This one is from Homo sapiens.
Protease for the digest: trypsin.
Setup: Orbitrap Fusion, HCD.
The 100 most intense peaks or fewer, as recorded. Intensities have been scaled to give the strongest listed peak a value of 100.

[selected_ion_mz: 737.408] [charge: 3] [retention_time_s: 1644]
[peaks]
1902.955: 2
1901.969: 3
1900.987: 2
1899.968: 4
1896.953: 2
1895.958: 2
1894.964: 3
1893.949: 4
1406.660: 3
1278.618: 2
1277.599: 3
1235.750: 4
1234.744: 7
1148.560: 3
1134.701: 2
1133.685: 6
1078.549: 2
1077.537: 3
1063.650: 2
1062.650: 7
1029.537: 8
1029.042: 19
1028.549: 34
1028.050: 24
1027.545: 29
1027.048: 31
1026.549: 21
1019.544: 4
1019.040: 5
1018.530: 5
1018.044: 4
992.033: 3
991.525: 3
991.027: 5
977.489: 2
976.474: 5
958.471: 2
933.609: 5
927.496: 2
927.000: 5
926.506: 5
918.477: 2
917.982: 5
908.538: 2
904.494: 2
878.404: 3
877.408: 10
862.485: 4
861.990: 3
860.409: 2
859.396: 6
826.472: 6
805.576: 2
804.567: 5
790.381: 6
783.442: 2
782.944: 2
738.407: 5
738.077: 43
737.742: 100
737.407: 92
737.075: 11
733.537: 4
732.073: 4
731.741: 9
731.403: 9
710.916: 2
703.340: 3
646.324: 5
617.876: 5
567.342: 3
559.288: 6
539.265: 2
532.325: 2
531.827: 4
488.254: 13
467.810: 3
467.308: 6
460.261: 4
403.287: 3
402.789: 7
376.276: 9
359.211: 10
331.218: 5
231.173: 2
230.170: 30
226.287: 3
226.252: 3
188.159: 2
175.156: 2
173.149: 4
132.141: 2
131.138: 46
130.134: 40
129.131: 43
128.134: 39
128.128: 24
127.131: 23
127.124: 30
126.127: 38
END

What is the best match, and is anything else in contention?
[+229.1629]-EEASGSSVTAEEAK[+229.1629]K[+229.1629]
Estimated probability: 99%

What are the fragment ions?
376.276 -> y1, 733.537 -> y2, 804.567 -> y3, 402.789 -> y3(2+), 933.609 -> y4, 467.308 -> y4(2+), 1062.650 -> y5, 531.827 -> y5(2+), 1133.685 -> y6, 567.342 -> y6(2+), 1234.744 -> y7, 617.876 -> y7(2+), 710.916 -> y9(2+), 782.944 -> y11(2+), 826.472 -> y12(2+), 861.990 -> y13(2+), 926.506 -> y14(2+), 359.211 -> b1, 488.254 -> b2, 559.288 -> b3, 646.324 -> b4, 703.340 -> b5, 790.381 -> b6, 877.408 -> b7, 976.474 -> b8, 1077.537 -> b9, 1148.560 -> b10, 1277.599 -> b11, 1406.660 -> b12, 917.982 -> b14(2+), 859.396 -> b7-H2O, 958.471 -> b8-H2O, 331.218 -> a1, 460.261 -> a2, 731.403 -> parent-H2O(3+), 737.407 -> parent(3+), 230.170 -> tag ion, 126.127 -> reporter ion, 127.124 -> reporter ion, 127.131 -> reporter ion, 128.128 -> reporter ion, 128.134 -> reporter ion, 129.131 -> reporter ion, 130.134 -> reporter ion, 131.138 -> reporter ion, 132.141 -> reporter ion iso1, 231.173 -> tag ion iso1, 403.287 -> y3(2+) iso1, 467.810 -> y4(2+) iso1, 532.325 -> y5(2+) iso1, 731.741 -> parent-H2O(3+) iso1, 732.073 -> parent-H2O(3+) iso2, 737.742 -> parent(3+) iso1, 738.077 -> parent(3+) iso2, 738.407 -> parent(3+) iso3, 783.442 -> y11(2+) iso1, 805.576 -> y3 iso1, 862.485 -> y13(2+) iso1, 878.404 -> b7 iso1, 918.477 -> b14(2+) iso1, 927.000 -> y14(2+) iso1, 927.496 -> y14(2+) iso2, 1063.650 -> y5 iso1, 1078.549 -> b9 iso1, 1235.750 -> y7 iso1

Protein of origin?
X-ray repair cross-complementing protein 5 (XRCC5, P13010), residues 689 to 703.

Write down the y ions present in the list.
y1, y2, y3, y4, y5, y6, y7, y9, y11, y12, y13 and y14.

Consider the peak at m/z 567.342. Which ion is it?
The ion at m/z 567.342 is y6(2+), corresponding to the last 6 residues (AEEAKK), charge 2+.